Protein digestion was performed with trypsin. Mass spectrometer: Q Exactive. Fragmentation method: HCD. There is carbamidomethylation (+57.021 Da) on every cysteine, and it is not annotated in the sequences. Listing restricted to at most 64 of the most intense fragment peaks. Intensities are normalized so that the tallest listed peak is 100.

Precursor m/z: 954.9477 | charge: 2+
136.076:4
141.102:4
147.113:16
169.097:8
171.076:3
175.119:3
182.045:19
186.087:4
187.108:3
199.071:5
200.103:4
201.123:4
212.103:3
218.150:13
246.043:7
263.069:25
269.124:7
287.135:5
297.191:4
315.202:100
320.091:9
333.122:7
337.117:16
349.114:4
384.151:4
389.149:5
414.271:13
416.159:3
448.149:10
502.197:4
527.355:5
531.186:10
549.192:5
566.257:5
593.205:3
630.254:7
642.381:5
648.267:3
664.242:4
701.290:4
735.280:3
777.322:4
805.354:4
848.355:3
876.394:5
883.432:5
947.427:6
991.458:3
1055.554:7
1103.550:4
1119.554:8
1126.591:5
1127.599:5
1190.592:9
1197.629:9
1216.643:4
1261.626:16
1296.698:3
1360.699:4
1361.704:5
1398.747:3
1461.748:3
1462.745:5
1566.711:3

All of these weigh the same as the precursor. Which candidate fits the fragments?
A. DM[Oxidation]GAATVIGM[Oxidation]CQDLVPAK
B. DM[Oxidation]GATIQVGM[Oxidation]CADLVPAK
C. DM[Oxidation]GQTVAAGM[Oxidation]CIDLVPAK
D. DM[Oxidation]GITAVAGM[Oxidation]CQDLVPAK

Final answer: C, DM[Oxidation]GQTVAAGM[Oxidation]CIDLVPAK.

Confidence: 0.99
Assigned peaks: 147.113: y1 | 218.150: y2 | 315.202: y3 | 414.271: y4 | 527.355: y5 | 642.381: y6 | 1119.554: y10 | 1190.592: y11 | 1261.626: y12 | 1360.699: y13 | 1461.748: y14 | 263.069: b2 | 320.091: b3 | 448.149: b4 | 549.192: b5 | 648.267: b6 | 201.123: y2-NH3 | 297.191: y3-H2O | 1055.554: y10-CH4SO | 1126.591: y11-CH4SO | 1197.629: y12-CH4SO | 1296.698: y13-CH4SO | 199.071: b2-CH4SO | 384.151: b4-CH4SO | 531.186: b5-H2O | 630.254: b6-H2O | 701.290: b7-H2O | 141.102: int PA-CO | 169.097: int PA | 186.087: int GQ | 200.103: int AAG | 269.124: int GQT-H2O | 287.135: int GQT | 333.122: int M[Oxidation]GQ | 389.149: int CID | 1127.599: y11-CH4SO M+1 | 1361.704: y13 M+1 | 1462.745: y14 M+1